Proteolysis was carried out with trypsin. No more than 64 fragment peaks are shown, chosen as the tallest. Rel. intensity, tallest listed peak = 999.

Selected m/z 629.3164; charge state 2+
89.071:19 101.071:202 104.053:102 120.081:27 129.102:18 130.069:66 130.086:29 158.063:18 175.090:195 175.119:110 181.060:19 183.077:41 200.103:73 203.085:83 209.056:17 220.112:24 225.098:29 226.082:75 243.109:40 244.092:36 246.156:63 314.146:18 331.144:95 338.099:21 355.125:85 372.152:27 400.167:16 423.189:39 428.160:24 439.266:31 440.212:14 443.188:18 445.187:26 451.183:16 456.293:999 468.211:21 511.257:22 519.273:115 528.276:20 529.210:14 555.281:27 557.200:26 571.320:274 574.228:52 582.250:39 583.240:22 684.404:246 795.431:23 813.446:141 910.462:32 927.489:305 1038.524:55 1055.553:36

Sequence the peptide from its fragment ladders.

The uncharged mass of the precursor at m/z 629.3164 (2+) is 1256.618 Da.

From a start of water plus a proton (19.018), the y ions read from the C-terminal end:
y1 175.119: +156.101 = R
y2 246.156: +71.037 = A
y4 456.293: +210.137 = tentatively L/I + P, order unknown
y5 571.320: +115.027 = D
y6 684.404: +113.084 = L/I
y7 813.446: +129.042 = E
y8 927.489: +114.043 = N
y9 1055.553: +128.064 = Q
Intact peptide (MH+) less the final y ion: 202.07 = tentatively A + M, or D + S, order unknown

Reading from the N-terminal end, the b series starts at a proton (1.007):
b2 203.085: +202.078 = tentatively A + M, or D + S, or T + T, order unknown
b3 331.144: +128.059 = Q
b4 445.187: +114.043 = N
b5 574.228: +129.041 = E

Together the steps give (202.078 Da)QNELD(210.137 Da)AR, with each open stretch written as its mass. L = Leu or Ile.

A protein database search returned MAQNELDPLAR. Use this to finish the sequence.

Gap 202.078 -> MA (202.078)
Gap 210.137 -> PL (210.137)
Calculated mass 1256.618 Da; observed 1256.618 Da.

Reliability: very strong
Labelled peaks: 175.119 [y1], 246.156 [y2], 456.293 [y4], 571.320 [y5], 684.404 [y6], 813.446 [y7], 927.489 [y8], 1055.553 [y9], 528.276 [y9²⁺], 203.085 [b2], 331.144 [b3], 445.187 [b4], 574.228 [b5], 439.266 [y4-NH3], 795.431 [y7-H2O], 910.462 [y8-NH3], 1038.524 [y9-NH3], 519.273 [y9-H2O²⁺], 555.281 [y10-NH3²⁺], 428.160 [b4-NH3], 557.200 [b5-NH3], 175.090 [a2], 200.103 [internal AQ], 226.082 [internal NE-H2O], 243.109 [internal QN], 244.092 [internal NE], 314.146 [internal AQN], 372.152 [internal QNE], 443.188 [internal AQNE], 101.071 [imm. Q], 104.053 [imm. M]